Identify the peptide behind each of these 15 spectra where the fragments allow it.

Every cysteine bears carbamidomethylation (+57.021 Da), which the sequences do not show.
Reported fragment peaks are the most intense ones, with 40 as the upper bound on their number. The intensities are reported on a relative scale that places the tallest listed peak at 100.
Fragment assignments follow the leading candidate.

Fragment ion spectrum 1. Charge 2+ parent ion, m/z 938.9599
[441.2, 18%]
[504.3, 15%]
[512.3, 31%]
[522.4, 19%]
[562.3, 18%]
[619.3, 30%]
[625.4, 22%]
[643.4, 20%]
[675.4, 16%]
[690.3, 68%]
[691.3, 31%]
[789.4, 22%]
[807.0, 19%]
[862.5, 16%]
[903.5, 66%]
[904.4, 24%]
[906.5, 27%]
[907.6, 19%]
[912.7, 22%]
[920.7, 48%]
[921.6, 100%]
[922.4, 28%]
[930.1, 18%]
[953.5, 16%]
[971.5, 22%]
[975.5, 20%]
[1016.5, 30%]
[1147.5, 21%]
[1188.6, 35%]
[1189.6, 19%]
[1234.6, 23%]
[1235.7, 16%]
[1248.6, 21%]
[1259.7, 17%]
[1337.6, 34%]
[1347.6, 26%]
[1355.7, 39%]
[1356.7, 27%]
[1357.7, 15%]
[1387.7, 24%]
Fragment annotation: 441.2 -> b4-H2O or y5-H2O, 512.3 -> b5-H2O or y6-H2O, 930.1 -> precursor-H2O²⁺, 1016.5 -> y10-NH3, 1347.6 -> y13 or b12
Candidate: DTEIASNIEKVM[Oxidation]AGTPGK, toss-up; ELVIYTHDSQEKTSAR, long shot

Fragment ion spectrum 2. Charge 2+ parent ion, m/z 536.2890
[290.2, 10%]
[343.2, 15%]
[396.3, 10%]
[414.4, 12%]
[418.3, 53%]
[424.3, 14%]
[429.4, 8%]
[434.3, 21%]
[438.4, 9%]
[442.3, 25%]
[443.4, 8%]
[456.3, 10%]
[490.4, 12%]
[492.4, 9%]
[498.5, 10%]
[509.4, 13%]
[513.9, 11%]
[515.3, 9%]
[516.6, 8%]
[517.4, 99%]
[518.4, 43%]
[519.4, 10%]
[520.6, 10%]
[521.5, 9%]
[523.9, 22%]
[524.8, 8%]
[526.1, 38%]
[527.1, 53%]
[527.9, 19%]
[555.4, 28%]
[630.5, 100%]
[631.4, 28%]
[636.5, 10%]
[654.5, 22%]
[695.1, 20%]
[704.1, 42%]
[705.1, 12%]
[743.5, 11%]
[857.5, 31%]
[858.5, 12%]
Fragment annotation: no assignments
Candidate: not identified

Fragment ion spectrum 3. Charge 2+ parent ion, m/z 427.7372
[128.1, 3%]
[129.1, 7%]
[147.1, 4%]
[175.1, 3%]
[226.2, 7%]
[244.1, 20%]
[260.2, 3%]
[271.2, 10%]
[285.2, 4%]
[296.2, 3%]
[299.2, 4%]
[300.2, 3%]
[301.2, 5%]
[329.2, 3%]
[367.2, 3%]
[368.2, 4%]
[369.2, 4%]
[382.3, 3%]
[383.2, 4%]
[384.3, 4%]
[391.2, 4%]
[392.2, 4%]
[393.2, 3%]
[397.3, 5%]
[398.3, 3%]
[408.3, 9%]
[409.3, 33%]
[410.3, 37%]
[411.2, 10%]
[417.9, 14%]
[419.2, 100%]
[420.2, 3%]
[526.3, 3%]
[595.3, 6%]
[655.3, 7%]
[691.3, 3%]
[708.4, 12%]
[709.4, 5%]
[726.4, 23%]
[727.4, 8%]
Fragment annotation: 129.1 -> y1-H2O, 147.1 -> y1, 260.2 -> y2, 301.2 -> a3, 329.2 -> b3, 397.3 -> y3, 419.2 -> precursor-H2O²⁺, 526.3 -> y4, 595.3 -> b5, 655.3 -> y5, 691.3 -> b6-NH3, 708.4 -> b6, 726.4 -> y6, 727.4 -> y6 13C
Candidate: KAEEHIK, very likely
Elemental formula: C37H63N11O12
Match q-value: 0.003

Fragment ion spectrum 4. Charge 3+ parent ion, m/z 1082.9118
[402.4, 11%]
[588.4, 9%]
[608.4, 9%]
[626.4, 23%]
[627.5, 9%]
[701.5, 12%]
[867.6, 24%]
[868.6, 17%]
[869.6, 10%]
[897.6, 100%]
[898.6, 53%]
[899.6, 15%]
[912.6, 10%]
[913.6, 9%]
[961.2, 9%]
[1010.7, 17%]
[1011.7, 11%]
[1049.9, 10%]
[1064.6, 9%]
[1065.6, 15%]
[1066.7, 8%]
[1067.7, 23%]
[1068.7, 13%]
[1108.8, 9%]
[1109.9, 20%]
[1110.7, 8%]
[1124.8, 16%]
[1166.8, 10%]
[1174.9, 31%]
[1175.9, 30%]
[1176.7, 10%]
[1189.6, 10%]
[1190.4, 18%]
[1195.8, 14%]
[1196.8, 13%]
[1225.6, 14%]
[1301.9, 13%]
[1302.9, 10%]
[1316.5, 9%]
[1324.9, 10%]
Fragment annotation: 588.4 -> y5, 701.5 -> y6, 1064.6 -> y9-NH3
Candidate: DGKLPQGACTSPILANLASASLDKHLTQLAR, toss-up

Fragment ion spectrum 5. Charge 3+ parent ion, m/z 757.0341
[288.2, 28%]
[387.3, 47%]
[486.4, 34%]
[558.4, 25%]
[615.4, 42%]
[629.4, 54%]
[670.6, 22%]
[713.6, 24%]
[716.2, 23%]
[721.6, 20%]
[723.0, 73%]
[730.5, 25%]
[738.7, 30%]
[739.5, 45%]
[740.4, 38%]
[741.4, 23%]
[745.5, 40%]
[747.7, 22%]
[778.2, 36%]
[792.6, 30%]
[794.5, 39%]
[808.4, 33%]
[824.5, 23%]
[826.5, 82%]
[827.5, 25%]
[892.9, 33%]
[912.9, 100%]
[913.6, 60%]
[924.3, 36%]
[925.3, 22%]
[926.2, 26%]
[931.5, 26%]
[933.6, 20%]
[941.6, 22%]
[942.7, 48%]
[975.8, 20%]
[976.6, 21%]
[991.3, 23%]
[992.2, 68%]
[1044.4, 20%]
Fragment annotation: no assignments
Candidate: none found

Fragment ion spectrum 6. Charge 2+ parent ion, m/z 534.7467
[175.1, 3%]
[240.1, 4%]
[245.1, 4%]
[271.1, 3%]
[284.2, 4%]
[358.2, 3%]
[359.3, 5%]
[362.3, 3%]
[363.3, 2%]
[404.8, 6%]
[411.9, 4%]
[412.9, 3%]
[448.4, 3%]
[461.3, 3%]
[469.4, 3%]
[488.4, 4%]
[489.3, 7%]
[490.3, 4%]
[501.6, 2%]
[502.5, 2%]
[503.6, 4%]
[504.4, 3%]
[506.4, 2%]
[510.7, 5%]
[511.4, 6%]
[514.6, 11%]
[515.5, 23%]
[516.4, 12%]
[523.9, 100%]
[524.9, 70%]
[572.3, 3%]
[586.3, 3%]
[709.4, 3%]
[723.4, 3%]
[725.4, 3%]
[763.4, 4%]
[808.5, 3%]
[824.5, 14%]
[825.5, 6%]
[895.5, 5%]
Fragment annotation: no assignments
Candidate: no peptide assigned

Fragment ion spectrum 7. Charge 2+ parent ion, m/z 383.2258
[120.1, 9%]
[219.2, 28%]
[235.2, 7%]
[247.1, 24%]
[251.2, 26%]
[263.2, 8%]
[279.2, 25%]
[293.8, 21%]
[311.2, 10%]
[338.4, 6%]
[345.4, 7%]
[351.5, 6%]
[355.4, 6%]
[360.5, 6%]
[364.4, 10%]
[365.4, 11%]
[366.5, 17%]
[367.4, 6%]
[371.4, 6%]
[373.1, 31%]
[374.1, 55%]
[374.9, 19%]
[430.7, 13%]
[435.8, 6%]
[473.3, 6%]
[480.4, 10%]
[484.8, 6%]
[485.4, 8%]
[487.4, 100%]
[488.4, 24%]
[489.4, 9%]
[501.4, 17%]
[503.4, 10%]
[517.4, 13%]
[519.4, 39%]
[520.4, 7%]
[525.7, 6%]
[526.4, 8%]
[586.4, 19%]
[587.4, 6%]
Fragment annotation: no assignments
Candidate: no reliable match

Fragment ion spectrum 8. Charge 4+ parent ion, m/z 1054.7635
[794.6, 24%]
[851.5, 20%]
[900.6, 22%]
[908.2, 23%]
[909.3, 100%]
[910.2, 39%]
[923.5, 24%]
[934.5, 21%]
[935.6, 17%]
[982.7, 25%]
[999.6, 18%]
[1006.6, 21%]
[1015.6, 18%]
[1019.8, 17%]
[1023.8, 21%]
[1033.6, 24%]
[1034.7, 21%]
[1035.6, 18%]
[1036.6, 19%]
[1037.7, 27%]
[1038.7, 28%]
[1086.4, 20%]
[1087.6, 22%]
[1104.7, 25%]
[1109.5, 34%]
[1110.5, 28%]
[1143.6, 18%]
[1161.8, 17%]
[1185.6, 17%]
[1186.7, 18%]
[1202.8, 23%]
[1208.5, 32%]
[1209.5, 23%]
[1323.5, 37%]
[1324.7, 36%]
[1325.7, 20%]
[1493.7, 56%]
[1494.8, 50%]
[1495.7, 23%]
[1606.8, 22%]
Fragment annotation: no assignments
Candidate: no confident match

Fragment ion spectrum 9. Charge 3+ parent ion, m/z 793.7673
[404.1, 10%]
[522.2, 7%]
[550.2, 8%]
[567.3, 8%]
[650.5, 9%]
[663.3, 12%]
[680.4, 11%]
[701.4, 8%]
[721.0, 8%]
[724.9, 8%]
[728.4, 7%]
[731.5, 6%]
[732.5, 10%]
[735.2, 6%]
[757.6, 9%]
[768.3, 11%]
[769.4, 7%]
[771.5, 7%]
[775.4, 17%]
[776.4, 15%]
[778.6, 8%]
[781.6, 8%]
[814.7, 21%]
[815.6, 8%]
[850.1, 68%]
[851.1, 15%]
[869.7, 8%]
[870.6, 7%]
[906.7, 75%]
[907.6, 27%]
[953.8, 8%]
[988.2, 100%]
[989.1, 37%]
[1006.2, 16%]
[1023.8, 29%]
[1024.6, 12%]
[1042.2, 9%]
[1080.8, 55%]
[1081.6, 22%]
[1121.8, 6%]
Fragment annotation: no assignments
Candidate: unidentified

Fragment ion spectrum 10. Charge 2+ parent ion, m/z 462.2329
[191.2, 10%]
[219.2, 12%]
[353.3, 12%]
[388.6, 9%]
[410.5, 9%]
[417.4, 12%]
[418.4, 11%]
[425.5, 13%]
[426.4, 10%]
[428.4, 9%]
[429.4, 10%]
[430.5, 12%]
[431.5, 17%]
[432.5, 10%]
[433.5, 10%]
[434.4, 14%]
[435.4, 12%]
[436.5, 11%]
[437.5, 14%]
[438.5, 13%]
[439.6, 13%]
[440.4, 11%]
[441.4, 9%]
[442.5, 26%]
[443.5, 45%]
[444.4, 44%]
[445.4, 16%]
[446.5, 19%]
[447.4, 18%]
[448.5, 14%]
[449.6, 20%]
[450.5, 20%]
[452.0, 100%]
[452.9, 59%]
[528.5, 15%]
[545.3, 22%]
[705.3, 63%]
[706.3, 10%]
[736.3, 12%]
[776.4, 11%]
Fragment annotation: 191.2 -> a2, 219.2 -> b2, 353.3 -> y6²⁺, 545.3 -> y5, 705.3 -> y6, 706.3 -> y6 13C, 776.4 -> y7
Candidate: FACGVIEK, likely

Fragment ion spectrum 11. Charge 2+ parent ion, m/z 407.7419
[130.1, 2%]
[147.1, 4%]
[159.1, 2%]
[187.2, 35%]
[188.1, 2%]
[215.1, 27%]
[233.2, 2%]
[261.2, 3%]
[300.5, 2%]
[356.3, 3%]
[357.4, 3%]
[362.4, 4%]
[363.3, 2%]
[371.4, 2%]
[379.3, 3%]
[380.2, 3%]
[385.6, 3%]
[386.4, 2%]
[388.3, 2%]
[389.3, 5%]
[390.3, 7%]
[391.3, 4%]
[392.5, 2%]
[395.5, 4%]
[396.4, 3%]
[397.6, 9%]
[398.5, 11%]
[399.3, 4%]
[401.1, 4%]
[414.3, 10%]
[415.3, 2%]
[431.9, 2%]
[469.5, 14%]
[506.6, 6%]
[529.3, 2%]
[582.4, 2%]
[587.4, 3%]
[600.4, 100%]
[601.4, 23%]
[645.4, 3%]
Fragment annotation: no assignments
Candidate: unidentified

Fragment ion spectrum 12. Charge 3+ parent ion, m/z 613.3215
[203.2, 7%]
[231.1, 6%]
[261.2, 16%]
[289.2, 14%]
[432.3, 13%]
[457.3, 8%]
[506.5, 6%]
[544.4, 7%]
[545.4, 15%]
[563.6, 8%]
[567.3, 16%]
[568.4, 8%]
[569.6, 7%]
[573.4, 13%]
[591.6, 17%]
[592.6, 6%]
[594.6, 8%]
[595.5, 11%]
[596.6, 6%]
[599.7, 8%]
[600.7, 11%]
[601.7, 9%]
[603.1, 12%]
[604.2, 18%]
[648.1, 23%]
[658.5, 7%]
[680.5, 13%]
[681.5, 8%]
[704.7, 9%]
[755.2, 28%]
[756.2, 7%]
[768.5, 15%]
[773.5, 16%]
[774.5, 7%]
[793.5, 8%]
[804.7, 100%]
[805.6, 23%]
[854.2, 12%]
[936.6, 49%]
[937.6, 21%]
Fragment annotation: no assignments
Candidate: no peptide assigned

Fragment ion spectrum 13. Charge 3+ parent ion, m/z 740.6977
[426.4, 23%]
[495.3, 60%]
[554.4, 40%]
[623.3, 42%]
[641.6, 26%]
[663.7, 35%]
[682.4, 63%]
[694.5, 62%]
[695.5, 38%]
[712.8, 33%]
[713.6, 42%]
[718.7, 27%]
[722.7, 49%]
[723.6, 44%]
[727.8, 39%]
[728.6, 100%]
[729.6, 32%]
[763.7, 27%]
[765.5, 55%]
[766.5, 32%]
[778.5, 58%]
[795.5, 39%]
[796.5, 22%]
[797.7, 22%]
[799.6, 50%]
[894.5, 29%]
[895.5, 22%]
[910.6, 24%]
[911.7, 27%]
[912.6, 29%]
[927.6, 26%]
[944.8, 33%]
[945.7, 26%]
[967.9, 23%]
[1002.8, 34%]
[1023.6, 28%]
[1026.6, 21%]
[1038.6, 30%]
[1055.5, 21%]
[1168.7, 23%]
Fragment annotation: no assignments
Candidate: none found

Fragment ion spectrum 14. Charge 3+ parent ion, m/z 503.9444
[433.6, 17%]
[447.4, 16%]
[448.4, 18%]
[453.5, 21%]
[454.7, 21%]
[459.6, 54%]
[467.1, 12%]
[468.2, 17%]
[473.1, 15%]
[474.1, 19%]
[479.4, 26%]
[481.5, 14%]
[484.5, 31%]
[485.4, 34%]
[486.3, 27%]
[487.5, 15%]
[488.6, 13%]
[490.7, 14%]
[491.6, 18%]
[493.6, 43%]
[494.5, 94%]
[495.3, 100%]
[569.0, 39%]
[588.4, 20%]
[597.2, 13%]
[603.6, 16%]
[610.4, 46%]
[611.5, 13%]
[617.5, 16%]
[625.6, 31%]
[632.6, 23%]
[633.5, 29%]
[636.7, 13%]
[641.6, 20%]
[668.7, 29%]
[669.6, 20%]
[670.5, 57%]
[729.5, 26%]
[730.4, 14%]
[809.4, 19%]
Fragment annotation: no assignments
Candidate: not identified

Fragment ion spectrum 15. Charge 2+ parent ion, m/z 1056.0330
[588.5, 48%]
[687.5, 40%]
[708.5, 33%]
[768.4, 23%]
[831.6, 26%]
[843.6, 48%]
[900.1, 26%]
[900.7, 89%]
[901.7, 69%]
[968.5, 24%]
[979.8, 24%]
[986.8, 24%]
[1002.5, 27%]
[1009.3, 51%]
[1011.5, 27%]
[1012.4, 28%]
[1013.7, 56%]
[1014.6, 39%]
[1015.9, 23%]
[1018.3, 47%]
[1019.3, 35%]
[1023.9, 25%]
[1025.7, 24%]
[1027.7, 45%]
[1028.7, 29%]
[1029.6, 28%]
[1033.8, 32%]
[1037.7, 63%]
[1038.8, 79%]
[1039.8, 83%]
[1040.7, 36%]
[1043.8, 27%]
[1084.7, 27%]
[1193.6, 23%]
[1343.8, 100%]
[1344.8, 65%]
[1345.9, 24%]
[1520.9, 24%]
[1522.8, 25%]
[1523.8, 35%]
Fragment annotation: no assignments
Candidate: not identified

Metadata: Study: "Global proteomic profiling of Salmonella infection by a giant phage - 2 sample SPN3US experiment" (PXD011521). The sample was digested using trypsin. Which instrument? LTQ Orbitrap Velos. The fragment scans are low resolution (about ±0.5 m/z).